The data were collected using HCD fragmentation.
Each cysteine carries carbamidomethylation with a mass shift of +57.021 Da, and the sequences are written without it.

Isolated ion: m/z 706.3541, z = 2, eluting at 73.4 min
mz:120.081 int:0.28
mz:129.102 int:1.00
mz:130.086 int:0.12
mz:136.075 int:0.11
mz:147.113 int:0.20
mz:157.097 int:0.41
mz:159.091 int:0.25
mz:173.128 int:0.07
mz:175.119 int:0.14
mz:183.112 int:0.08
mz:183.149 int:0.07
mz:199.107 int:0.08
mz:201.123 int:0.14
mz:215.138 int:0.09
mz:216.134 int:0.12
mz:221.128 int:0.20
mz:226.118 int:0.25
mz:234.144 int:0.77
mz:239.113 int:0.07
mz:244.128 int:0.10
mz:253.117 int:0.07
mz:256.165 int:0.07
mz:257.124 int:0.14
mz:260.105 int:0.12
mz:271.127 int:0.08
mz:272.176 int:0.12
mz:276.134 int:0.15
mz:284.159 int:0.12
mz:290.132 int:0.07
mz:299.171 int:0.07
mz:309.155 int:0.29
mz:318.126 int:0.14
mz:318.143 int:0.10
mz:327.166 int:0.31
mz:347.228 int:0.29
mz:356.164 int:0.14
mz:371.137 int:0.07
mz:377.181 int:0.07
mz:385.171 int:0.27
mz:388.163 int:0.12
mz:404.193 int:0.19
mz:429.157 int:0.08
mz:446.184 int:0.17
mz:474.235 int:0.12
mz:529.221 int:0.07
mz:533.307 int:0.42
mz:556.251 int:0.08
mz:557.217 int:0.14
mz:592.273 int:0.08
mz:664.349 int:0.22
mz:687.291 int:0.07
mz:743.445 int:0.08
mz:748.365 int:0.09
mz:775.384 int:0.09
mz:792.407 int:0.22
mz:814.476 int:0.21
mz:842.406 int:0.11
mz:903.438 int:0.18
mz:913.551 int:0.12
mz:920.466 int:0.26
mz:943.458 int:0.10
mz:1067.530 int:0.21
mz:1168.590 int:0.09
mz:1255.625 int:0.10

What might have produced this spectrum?
[Carbamyl]-LSTFQQMWISK, 99%

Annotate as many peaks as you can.
120.08 [imm. F] | 129.10 [a1+] | 130.09 [y1-NH3+] | 147.11 [y1+] | 157.10 [b1+] | 159.09 [imm. W] | 173.13 [int. IS-CO] | 183.11 [int. IS-H2O] | 201.12 [int. IS] | 216.13 [a2+] | 226.12 [b2-H2O+] | 234.14 [y2+] | 244.13 [b2+] | 257.12 [int. QQ] | 260.11 [int. QM] | 276.13 [int. FQ] | 290.13 [int. MW-CO] | 318.13 [int. MW] | 327.17 [b3-H2O+] | 347.23 [y3+] | 377.18 [int. TFQ] | 388.16 [int. QQM] | 404.19 [int. FQQ] | 446.18 [int. QMW] | 474.24 [b4-H2O+] | 533.31 [y4+] | 664.35 [y5+] | 748.37 [b6+] | 775.38 [y6-NH3+] | 792.41 [y6+] | 903.44 [y7-NH3+] | 920.47 [y7+] | 1067.53 [y8+] | 1168.59 [y9+] | 1255.63 [y10+]